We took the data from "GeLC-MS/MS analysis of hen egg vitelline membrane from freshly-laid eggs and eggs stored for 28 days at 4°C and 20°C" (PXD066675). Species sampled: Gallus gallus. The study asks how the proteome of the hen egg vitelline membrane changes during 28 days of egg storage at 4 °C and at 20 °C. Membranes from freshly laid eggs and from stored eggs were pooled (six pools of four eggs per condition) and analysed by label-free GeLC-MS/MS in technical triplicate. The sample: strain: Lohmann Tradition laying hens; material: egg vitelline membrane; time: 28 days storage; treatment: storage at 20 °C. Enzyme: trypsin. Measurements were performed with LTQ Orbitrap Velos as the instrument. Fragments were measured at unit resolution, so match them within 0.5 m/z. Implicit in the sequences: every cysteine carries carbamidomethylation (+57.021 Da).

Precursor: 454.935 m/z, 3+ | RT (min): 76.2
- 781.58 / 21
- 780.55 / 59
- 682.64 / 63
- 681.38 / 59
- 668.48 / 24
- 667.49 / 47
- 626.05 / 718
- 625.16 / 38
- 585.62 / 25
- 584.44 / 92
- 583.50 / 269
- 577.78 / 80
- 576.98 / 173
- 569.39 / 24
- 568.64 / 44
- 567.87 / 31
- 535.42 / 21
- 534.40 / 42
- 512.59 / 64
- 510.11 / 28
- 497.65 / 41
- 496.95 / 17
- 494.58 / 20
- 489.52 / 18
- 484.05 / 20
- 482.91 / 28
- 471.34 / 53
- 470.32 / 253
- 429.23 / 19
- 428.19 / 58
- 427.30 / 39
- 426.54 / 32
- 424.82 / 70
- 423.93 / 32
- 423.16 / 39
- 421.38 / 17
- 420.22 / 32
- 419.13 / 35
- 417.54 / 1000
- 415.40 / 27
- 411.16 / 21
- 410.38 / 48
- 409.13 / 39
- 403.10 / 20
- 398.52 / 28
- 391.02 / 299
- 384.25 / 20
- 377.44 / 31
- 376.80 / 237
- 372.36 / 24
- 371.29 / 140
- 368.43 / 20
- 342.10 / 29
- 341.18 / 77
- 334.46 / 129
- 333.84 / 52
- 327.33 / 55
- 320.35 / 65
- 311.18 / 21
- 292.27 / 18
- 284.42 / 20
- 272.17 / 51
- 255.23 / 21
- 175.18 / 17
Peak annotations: 175.18 [y1], 255.23 [y2-NH3], 272.17 [y2], 341.18 [b6++], 371.29 [y3], 372.36 [y3 13C], 391.02 [b7++], 415.40 [y7++], 417.54 [y11+++], 470.32 [y4], 471.34 [y4 13C], 534.40 [b5], 576.98 [y10++], 583.50 [y5], 584.44 [y5 13C], 681.38 [b6], 780.55 [b7], 781.58 [b7 13C]
Peptide candidates:
1. LPEGHFVLVVPR (confident)
Modifications: none
Elemental formula: C65H103N17O15
Theoretical neutral mass: 1361.7820 Da
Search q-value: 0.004
From protein: Zona pellucida glycoprotein 1 (ZP1, A0A8V0Z7G6)
Location: 693-704
Organism: Gallus gallus